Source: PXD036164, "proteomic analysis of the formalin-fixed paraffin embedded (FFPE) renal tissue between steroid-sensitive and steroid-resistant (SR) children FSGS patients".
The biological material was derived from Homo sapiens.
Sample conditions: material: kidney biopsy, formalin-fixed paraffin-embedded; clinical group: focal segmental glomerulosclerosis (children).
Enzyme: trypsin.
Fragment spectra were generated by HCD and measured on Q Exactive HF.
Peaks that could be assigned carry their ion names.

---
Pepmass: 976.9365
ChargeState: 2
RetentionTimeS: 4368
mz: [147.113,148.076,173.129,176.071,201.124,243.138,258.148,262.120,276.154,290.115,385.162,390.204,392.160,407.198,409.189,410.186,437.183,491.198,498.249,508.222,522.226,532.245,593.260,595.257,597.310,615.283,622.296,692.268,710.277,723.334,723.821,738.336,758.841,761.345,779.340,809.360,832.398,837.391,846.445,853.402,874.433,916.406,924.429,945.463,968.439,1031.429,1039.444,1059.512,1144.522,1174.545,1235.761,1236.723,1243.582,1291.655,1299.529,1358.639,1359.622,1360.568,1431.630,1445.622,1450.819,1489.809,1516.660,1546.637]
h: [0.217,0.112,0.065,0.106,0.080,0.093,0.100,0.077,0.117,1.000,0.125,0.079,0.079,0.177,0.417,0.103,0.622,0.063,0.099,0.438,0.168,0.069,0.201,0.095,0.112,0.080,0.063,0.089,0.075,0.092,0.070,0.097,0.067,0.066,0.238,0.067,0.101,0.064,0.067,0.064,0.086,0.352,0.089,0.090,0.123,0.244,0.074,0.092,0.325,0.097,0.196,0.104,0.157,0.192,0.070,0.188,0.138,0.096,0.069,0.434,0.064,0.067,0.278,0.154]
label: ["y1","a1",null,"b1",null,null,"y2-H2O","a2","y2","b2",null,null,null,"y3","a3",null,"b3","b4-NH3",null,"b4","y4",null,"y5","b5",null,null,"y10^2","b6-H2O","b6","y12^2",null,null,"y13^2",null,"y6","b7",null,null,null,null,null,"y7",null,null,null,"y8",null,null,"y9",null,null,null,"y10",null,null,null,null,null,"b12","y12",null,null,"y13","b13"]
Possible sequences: {"(+27.99)-FNFASDVLDHWADMEK": 0.90}
PTMs: formylation on the N-terminus; Elemental formula: C88H121N21O28S; Calculated mass: 1951.8411 Da; Precursor mass error: +8.9 ppm; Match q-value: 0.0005; Neutral mass: 1951.858 Da; Order not shown by the fragments: none